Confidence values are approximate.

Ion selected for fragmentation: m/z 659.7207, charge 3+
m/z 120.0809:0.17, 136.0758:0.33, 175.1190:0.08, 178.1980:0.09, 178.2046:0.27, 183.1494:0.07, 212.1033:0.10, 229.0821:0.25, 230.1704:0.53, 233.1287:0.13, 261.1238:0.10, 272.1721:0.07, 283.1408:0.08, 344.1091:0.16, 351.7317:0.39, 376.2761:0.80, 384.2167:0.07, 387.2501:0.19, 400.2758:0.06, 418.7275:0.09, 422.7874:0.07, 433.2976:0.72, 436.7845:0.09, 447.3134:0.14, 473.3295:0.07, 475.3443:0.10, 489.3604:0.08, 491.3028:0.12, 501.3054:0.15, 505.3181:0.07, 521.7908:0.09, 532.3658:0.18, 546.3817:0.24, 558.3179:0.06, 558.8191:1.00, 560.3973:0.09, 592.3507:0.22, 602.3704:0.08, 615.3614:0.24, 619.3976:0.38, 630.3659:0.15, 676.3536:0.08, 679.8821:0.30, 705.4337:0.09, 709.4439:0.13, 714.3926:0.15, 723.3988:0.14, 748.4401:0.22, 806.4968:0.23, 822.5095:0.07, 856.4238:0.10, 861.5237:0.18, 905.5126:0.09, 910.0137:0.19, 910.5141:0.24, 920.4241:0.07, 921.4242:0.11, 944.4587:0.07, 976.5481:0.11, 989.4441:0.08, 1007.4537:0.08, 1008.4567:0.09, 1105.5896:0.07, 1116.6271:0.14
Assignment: [TMT6plex]-K[TMT6plex]DAVEDLESVGK[TMT6plex]
Estimated confidence: 99%
Modifications: a TMT 6/10/11-plex tag on the N-terminus, a TMT 6/10/11-plex tag on K1 and a TMT 6/10/11-plex tag on K12
Calculated monoisotopic mass: 1976.1399 Da
Matched intensity: 53%
Backbone bonds with an ion: 10 of 11
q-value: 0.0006
From protein: Dermcidin (DCD, P81605)
Position in protein: 85-96
Protein's organism: Homo sapiens
Neutral mass: 1976.140 Da
Cleavage: one end was not made by the enzyme
Order not shown by the fragments: K1-D2
Peak identities: 376.2761 = y1+ +K[TMT6plex]; 433.2976 = y2+ +G; 532.3658 = y3+ +V; 619.3976 = y4+ +S; 748.4401 = y5+ +E; 861.5237 = y6+ +L; 976.5481 = y7+ +D; 1105.5896 = y8+ +E; 351.7317 = b2++ +[TMT6plex]-K[TMT6plex]D; 387.2501 = b3++ +A; 436.7845 = b4++ +V; 501.3054 = b5++ +E; 1116.6271 = b6+ +D; 558.8191 = b6++; 615.3614 = b7++ +L; 679.8821 = b8++ +E; 723.3988 = b9++ +S; 602.3704 = y4-NH3+; 714.3926 = b9-H2O++; 230.1704 = tag ion

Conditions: Source organism: Mus musculus. Recorded for this sample: run type: fraction series; material: liver; genotype: Hlcs floxed; time: 24 h fasted; tmt mix: eGFP-injected control and iCre-injected Hlcs liver knockout; fraction: 1. Cleaved with trypsin. Instrument: Orbitrap Fusion Lumos (fragmentation by HCD).